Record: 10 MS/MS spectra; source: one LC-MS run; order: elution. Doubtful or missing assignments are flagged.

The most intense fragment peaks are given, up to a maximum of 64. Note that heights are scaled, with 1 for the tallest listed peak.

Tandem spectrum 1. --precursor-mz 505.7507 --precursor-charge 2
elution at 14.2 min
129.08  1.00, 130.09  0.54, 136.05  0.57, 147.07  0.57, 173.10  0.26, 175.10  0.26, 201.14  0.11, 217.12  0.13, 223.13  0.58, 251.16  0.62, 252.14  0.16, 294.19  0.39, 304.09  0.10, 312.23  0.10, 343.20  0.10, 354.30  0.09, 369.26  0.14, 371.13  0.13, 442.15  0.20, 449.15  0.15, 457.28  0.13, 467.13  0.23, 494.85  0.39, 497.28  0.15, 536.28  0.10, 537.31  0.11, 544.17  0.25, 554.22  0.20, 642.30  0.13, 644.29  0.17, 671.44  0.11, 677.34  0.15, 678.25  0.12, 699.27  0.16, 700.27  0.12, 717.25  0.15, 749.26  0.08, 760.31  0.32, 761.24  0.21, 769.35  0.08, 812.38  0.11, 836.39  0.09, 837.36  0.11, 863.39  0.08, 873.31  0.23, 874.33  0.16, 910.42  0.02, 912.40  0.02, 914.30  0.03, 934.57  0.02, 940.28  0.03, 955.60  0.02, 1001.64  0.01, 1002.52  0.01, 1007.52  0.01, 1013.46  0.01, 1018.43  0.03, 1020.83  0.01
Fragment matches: y1-H2O = 129.08 | immonium Y = 136.05 | y1 = 147.07 | a2 = 223.13 | b2 = 251.16 | y2 = 294.19 | b4-H2O = 449.15 | y3 = 457.28 | b4 = 467.13 | b5-H2O = 536.28 | y4 = 544.17 | b5 = 554.22 | b6-H2O = 699.27 | b6 = 717.25 | y6 = 760.31 | a7 = 836.39 | y7 = 873.31 | y7 isotope = 874.33
Sequences that fit:
1) HLTDSYFK, 99%
Mods: none | Intensity explained: 56% | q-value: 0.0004

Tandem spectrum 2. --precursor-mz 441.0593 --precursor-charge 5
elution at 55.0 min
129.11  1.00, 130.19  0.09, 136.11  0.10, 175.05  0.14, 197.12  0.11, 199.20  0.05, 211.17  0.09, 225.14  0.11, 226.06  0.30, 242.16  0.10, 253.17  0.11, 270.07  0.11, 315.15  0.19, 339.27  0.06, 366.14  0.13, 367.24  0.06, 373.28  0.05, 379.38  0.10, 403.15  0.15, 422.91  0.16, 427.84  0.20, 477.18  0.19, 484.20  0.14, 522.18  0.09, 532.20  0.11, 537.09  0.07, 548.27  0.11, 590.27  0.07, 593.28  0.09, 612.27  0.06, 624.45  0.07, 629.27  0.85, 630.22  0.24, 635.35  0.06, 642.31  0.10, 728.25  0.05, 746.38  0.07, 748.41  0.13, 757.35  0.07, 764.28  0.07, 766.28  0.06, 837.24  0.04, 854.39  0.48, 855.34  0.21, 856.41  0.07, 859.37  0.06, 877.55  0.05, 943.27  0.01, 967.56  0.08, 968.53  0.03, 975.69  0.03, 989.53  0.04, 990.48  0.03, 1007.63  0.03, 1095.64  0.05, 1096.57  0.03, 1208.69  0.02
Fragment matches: y1 = 175.05 | y5 2+ = 315.15 | y9 3+ = 366.14 | y6 2+ = 379.38 | y3 = 403.15 | y7 2+ = 427.84 | y8 2+ = 484.20 | y4 = 532.20 | y9 2+ = 548.27 | b5 = 593.28 | y5-NH3 = 612.27 | y5 = 629.27 | y5 isotope = 630.22 | y13 2+ = 748.41 | y6 = 757.35 | y7 = 854.39 | y7 isotope = 855.34 | y8 = 967.56 | y8 isotope = 968.53 | y9 = 1095.64 | y9 isotope = 1096.57 | y10 = 1208.69
Sequences that fit:
1) VQIDHISSLIKLPKPEVER, 99%
Mods: none | Intensity explained: 49% | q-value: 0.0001

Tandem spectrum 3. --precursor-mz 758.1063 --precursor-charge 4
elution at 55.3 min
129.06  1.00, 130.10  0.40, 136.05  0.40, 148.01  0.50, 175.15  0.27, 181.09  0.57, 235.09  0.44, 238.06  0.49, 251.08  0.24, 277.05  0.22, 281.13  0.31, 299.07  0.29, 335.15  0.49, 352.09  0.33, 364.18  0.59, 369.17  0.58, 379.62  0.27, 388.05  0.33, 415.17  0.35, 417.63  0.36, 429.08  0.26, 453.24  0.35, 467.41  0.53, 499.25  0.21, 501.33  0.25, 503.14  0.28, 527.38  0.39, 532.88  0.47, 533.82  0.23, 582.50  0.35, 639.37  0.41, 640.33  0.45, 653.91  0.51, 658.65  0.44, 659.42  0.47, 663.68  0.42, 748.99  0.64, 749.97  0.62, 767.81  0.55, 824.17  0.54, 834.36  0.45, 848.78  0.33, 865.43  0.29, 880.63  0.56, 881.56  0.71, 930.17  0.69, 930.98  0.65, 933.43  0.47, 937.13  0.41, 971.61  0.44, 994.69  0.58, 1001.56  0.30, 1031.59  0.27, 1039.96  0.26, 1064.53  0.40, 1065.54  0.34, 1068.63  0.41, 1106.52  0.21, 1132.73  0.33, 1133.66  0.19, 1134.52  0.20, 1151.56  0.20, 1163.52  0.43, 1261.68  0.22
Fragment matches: immonium Y = 136.05 | y1 = 148.01 | y2 = 235.09 | b17 3+ or b11 2+ = 663.68 | b13 2+ = 767.81 | b14 2+ = 824.17 | b15 2+ = 880.63 | b16 2+ = 930.17 | b17 2+ = 994.69 | b19 2+ = 1132.73 | b10-H2O = 1151.56 | b21 2+ = 1261.68
Sequences that fit:
1) VYYKEGDQVSRHAILVEFEEEESGSE, 90%
Mods: none | Intensity explained: 21% | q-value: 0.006

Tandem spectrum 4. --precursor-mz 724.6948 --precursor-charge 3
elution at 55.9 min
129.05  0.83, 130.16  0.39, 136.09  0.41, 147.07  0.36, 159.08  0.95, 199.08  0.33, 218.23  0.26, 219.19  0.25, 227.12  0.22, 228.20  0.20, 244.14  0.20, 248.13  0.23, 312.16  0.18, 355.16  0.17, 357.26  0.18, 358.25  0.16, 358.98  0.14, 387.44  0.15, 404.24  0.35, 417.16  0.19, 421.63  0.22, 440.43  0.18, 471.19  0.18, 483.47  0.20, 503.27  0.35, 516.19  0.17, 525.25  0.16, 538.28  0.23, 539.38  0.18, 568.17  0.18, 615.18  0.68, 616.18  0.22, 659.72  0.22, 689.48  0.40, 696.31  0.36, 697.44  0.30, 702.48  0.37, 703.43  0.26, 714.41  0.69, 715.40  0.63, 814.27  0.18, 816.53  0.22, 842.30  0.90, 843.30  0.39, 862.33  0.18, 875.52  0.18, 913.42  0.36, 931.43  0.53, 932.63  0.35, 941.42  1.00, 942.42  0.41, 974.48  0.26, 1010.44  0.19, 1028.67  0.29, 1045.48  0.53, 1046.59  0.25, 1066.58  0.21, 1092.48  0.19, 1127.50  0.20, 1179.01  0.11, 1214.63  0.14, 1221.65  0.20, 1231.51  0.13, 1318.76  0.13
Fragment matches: y1-H2O = 129.05 | y1 = 147.07 | immonium W = 159.08 | y2 = 218.23 | a2 = 244.14 | y4 = 404.24 | b7 2+ = 421.63 | b8 2+ = 471.19 | y5 = 503.27 | b4 = 516.19 | b5 = 615.18 | y7 = 689.48 | b6-H2O = 696.31 | b6 = 714.41 | b7 = 842.30 | b7 isotope = 843.30 | b17 2+ = 913.42 | y10 = 931.43 | b8 = 941.42 | b8 isotope = 942.42 | y11 = 1045.48 | y11 isotope = 1046.59 | b9 = 1127.50 | y12 = 1231.51
Sequences that fit:
1) DREDVVQVWNGNASVVGEAK, 99%
Mods: none | Intensity explained: 54% | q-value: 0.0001

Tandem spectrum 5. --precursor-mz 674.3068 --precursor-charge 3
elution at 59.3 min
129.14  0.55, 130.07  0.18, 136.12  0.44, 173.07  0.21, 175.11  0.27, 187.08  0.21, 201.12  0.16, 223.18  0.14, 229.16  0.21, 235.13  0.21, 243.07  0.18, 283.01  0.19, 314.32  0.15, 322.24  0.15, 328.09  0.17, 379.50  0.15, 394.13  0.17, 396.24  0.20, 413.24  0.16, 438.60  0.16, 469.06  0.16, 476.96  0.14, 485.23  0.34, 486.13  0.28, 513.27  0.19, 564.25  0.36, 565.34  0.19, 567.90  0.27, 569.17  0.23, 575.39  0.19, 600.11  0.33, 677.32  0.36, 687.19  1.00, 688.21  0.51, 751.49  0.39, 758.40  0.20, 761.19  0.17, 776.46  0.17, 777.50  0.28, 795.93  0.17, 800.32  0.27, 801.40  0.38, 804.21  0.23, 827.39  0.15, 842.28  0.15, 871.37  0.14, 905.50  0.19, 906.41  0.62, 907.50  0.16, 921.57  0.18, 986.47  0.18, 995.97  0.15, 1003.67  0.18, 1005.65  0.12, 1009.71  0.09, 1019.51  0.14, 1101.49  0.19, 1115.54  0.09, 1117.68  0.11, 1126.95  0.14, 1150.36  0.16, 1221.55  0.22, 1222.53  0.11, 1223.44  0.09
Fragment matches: immonium Y = 136.12 | y1 = 175.11 | b2-H2O = 201.12 | b4 2+ = 229.16 | y3 2+ = 243.07 | y2 = 322.24 | y3 = 485.23 | y4 = 600.11 | y5 = 687.19 | y5 isotope = 688.21 | y6 = 800.32 | y7 = 871.37 | y8 = 986.47 | y9 = 1101.49 | b10 = 1150.36 | b11 = 1221.55 | b11 isotope = 1222.53
Sequences that fit:
1) AFTHTAQYDDAISDYFR, 99%
Mods: none | Intensity explained: 33% | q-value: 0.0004

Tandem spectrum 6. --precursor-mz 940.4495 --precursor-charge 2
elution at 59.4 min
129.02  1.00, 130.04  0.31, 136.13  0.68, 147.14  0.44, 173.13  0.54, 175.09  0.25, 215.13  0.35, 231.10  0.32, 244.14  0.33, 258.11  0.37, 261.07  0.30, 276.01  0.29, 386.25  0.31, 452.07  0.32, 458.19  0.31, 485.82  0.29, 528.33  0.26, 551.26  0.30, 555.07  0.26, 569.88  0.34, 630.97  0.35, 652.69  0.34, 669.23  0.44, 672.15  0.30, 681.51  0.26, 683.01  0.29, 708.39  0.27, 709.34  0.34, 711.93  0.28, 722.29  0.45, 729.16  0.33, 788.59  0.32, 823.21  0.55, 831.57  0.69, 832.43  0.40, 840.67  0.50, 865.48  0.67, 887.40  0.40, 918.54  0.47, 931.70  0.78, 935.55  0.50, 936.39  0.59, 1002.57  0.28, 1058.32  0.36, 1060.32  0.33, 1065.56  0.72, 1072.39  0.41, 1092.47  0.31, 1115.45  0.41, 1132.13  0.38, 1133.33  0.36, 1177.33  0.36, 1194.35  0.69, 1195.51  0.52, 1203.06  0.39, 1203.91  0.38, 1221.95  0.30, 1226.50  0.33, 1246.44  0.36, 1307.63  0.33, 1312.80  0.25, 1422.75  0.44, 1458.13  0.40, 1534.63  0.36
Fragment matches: y1 = 147.14 | a2 = 173.13 | y2 = 276.01 | b4 = 458.19 | y4 = 551.26 | b5-H2O = 555.07 | b6-NH3 = 669.23 | y12 2+ = 711.93 | y14 2+ = 840.67 | y7 = 865.48 | parent-H2O 2+ = 931.70 | y8 = 936.39 | y9 = 1065.56 | b10 = 1072.39 | y10 = 1194.35 | y10 isotope = 1195.51 | y11 = 1307.63 | b12-NH3 = 1312.80 | y12 = 1422.75
Sequences that fit:
1) SLQEDLEEAGKEFQEK, 99%
Mods: none | Intensity explained: 34% | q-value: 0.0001

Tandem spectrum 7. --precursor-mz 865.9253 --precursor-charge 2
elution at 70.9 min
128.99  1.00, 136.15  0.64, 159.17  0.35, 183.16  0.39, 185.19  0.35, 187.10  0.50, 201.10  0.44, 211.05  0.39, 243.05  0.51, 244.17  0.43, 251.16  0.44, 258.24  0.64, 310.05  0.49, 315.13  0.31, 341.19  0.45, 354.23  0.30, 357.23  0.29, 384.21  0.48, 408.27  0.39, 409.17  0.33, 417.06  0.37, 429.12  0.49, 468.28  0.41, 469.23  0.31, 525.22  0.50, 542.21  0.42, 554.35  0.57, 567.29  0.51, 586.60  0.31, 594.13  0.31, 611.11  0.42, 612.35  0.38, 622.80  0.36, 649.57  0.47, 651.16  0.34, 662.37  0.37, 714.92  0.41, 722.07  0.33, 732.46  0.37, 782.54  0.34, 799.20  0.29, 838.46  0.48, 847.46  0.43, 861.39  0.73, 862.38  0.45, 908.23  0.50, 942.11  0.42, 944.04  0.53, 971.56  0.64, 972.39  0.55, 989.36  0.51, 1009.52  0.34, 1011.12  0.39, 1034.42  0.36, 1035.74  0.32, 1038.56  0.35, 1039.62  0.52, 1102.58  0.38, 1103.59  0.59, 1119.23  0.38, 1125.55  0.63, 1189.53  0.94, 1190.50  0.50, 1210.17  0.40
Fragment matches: immonium Y = 136.15 | b2 = 187.10 | y2 = 310.05 | b4 = 315.13 | b5 = 429.12 | b6-NH3 = 525.22 | b6 = 542.21 | y5 = 567.29 | y15-H2O 2+ = 799.20 | y7 = 861.39 | y7 isotope = 862.38 | y8 = 989.36 | y9 = 1102.58 | y10 = 1189.53 | y10 isotope = 1190.50
Sequences that fit:
1) DAAGNLSIQFM[+15.9949]GTVYK, 99%
Mods: oxidation on M11 | Intensity explained: 27% | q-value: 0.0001 | From protein: Propionyl-CoA carboxylase alpha chain, mitochondrial (pcca.L, A0A1L8HH71)

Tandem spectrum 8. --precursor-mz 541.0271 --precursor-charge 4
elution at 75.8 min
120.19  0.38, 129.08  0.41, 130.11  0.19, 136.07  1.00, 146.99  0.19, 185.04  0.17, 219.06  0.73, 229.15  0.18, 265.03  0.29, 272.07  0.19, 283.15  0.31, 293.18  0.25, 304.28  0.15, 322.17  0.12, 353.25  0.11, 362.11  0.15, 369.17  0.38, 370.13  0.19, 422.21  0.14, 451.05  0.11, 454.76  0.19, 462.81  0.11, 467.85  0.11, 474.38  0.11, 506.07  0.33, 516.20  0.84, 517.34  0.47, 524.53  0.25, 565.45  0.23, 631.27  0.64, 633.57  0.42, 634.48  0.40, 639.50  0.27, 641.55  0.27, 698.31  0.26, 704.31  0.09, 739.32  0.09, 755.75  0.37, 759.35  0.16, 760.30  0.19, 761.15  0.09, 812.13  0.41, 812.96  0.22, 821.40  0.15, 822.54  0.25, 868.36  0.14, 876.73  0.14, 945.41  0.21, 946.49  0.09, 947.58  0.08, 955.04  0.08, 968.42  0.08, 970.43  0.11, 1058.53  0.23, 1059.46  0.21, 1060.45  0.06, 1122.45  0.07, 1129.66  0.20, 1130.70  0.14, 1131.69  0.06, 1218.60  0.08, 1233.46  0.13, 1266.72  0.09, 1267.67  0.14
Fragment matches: immonium F = 120.19 | immonium Y = 136.07 | y3 2+ = 185.04 | a2 = 219.06 | b2-H2O = 229.15 | y2 = 272.07 | y3 = 369.17 | y4 = 516.20 | y9 2+ = 565.45 | y5 = 631.27 | y10 2+ = 633.57 | y6 = 759.35 | y13 2+ = 812.13 | y14 2+ = 876.73 | y7 = 945.41 | y7 isotope = 946.49 | y8 = 1058.53 | y9 = 1129.66 | y9 isotope = 1130.70 | y10 = 1266.72
Sequences that fit:
1) VFYENEIHALWKDFPPR, 99%
Mods: none | Intensity explained: 46% | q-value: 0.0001

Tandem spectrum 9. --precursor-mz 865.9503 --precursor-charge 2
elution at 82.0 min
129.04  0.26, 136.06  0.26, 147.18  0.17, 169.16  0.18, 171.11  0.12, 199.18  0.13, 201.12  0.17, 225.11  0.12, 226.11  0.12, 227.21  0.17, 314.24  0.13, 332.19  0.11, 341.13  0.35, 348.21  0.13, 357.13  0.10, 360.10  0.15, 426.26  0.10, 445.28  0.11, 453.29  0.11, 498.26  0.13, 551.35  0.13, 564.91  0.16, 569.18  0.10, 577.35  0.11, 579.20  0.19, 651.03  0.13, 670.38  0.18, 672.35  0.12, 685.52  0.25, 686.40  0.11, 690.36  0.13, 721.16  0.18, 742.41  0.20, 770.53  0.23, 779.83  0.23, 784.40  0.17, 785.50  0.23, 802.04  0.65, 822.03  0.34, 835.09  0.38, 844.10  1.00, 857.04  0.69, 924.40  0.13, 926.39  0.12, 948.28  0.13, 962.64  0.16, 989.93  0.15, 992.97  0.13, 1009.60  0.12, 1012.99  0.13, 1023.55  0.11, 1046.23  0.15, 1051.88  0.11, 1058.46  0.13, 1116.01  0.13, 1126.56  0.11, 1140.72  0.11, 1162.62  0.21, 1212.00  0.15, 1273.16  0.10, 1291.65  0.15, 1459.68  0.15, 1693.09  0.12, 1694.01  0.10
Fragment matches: y1-H2O = 129.04 | y1 = 147.18 | b2 = 171.11 | y2-NH3 = 201.12 | y3-H2O = 314.24 | y3 = 332.19 | a4 = 341.13 | b6-H2O = 551.35 | b6 = 569.18 | parent-H2O 2+ = 857.04 | y8 = 962.64 | y10 = 1162.62 | y11 = 1291.65 | y13 = 1459.68
Sequences that fit:
1) GLTPAEAELQFLENAK, 98%
Mods: none | Intensity explained: 24% | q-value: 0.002

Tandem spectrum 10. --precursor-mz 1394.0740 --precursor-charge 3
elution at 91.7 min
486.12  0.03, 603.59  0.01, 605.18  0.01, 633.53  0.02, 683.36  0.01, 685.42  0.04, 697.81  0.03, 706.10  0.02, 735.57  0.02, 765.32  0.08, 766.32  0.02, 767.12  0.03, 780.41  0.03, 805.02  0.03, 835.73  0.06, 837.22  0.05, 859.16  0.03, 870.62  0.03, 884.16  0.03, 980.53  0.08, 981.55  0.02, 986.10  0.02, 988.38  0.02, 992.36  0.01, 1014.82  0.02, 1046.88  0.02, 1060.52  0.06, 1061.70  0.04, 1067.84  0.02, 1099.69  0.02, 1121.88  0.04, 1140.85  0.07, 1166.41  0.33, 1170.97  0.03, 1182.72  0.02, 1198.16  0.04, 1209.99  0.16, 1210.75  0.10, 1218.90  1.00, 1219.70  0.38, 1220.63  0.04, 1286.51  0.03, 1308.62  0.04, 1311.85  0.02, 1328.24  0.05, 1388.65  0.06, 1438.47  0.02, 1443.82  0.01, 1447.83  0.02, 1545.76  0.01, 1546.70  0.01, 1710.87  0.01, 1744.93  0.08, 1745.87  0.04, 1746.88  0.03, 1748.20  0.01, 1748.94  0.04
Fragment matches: b7 = 685.42 | b8-NH3 = 765.32 | b8-NH3 isotope = 766.32 | y15 2+ = 835.73 | b10 = 980.53 | b10 isotope = 981.55 | b11-NH3 = 1060.52 | b11-NH3 isotope = 1061.70 | y20 2+ = 1121.88 | y32 3+ = 1166.41 | y22-H2O 2+ = 1209.99 | y22 2+ = 1218.90 | b17 = 1744.93 | b17 isotope = 1745.87
Sequences that fit:
1) AKPSSVDPVVPPIPMNDPPPGFRDILLREGPEGFAQAIR, 60%
2) other, 40%

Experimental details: Sample species: Xenopus laevis. The protease used was trypsin. Data were collected with HCD fragmentation on Orbitrap Fusion. Fragment masses are of low resolution, good to about 0.5 m/z.